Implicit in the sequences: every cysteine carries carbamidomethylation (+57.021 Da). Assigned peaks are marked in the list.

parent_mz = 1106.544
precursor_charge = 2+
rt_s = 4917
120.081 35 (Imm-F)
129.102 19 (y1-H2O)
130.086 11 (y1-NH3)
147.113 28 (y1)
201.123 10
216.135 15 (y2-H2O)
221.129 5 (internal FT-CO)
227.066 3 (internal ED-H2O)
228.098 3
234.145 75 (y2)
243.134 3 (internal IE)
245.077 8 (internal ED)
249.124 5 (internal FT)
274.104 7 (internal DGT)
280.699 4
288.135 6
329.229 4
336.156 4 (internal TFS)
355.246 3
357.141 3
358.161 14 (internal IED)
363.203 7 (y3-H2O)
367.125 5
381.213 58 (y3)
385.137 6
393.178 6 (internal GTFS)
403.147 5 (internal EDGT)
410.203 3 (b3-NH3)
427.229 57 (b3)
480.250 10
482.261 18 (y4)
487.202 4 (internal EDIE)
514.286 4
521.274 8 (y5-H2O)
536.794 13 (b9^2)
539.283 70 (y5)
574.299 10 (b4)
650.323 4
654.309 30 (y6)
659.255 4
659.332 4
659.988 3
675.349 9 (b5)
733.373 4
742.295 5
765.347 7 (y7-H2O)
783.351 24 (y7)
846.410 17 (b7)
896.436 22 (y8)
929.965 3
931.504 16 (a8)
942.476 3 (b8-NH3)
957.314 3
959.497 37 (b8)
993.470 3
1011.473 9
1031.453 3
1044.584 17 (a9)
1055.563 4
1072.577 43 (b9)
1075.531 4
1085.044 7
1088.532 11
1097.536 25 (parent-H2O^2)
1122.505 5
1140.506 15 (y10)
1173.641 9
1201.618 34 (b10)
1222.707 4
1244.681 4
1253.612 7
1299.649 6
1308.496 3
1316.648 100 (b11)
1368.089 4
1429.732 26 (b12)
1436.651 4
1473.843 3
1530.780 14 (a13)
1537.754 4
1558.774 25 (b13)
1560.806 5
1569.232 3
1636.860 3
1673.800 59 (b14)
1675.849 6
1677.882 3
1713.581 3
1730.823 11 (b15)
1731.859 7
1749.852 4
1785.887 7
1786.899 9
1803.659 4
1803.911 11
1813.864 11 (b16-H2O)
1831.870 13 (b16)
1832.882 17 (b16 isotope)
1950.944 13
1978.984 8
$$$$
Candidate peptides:
1. (+42.01)-RLDFTGNLIEDIEDGTFSK (confident)
Molecular formula: C97H150N24O35
Theoretical neutral mass: 2211.0695 Da
Share of listed intensity explained: 80%
Cleavages seen: 15 of 18
Protein match: Mimecan (OGN, P20774)
Residues: 147-165
Neutral mass: 2211.073 Da
Residues whose order the peaks leave open: R1-D3, G6-N7

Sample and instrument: The sample was prepared from Homo sapiens. Digestion was done with trypsin. Fragmentation | HCD.